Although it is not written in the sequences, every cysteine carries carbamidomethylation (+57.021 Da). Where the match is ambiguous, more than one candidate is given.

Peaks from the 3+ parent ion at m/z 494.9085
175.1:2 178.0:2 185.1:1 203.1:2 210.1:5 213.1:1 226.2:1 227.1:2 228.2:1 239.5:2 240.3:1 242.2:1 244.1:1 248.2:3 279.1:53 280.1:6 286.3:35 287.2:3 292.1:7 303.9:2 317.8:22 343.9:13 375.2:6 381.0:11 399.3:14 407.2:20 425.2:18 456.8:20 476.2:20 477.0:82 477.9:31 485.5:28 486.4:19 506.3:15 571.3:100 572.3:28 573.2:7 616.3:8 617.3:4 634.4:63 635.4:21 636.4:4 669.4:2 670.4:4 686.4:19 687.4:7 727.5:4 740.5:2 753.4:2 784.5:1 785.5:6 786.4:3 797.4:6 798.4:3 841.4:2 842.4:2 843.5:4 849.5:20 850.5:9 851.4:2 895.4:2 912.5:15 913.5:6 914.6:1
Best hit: YQTIQYDPPETK (prob. 99%)
Formula: C67H99N15O23; Monoisotopic mass: 1481.7038 Da; Error: -0.1 ppm; Matched intensity: 57%; Cleavages seen: 6 of 11; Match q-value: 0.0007; Species: Saccharomyces cerevisiae; Residues whose order the peaks leave open: Y1-Q2, T3-I4, P8-E10, T11-K12
Fragment ions: 571.3 is y5, 634.4 is b5, 286.3 is y5 2+, 572.3 is y5 isotope, 317.8 is b5 2+, 635.4 is b5 isotope, 456.8 is b7 2+, 849.5 is y7, 686.4 is y6, 425.2 is y7 2+, 912.5 is b7, 506.3 is b4, 399.3 is b6 2+, 343.9 is y6 2+, 850.5 is y7 isotope, 616.3 is b5-H2O, 687.4 is y6 isotope, 292.1 is b2, 375.2 is b3-H2O, 797.4 is b6, 913.5 is b7 isotope, 798.4 is b6 isotope, 248.2 is y2, 895.4 is b7-NH3

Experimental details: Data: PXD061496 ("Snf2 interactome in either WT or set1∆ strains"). The sample derives from Saccharomyces cerevisiae. The sample: material: Snf2-GFP affinity purification; extract: GFP nanobody pull-down, in-gel trypsin digest. Proteins were proteolysed with trypsin. Analysis was carried out on Orbitrap Fusion. Fragment masses are of low resolution, good to about 0.5 m/z.